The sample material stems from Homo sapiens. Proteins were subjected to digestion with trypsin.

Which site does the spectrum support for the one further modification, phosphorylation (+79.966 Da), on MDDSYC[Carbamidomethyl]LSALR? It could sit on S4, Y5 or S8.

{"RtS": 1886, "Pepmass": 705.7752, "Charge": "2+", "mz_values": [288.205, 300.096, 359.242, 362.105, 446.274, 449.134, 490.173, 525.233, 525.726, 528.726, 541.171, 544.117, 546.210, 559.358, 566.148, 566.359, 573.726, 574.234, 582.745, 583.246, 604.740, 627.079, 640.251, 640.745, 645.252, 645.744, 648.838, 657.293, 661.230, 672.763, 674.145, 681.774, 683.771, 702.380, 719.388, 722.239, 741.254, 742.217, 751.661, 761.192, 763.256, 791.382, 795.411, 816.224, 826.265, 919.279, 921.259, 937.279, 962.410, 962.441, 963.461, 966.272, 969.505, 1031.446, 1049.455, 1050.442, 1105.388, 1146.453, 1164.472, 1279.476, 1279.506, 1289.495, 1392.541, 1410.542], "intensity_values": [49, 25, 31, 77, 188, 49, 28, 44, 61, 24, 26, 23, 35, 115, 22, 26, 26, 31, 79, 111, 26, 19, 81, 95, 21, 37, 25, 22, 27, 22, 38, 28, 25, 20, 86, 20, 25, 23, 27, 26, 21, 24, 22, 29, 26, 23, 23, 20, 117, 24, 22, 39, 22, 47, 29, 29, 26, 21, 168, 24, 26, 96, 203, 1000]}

Judged by b4 at 449.134 and y7 at 962.410, the fit is to Y5 and not to S4. There is a fit between y4 at 446.274, y5 at 559.358 and y6 at 719.388 and Y5, and none between y4 at 446.274, y5 at 559.358 and y6 at 719.388 and S8. Y5 bears the modification, and the peptide is MDDSY[Phospho]C[Carbamidomethyl]LSALR.

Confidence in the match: 99%
Peak labels:
- 288.205: y2
- 359.242: y3
- 362.105: b3
- 446.274: y4
- 449.134: b4
- 525.233: y8++
- 559.358: y5
- 574.234: y9-NH3++
- 582.745: y9++
- 583.246: y9++ isotope
- 640.251: y10++
- 674.145: b5-H2O
- 719.388: y6
- 962.410: y7
- 1031.446: y8-H2O
- 1049.455: y8
- 1146.453: y9-H2O
- 1164.472: y9
- 1279.506: y10
- 1410.542: precursor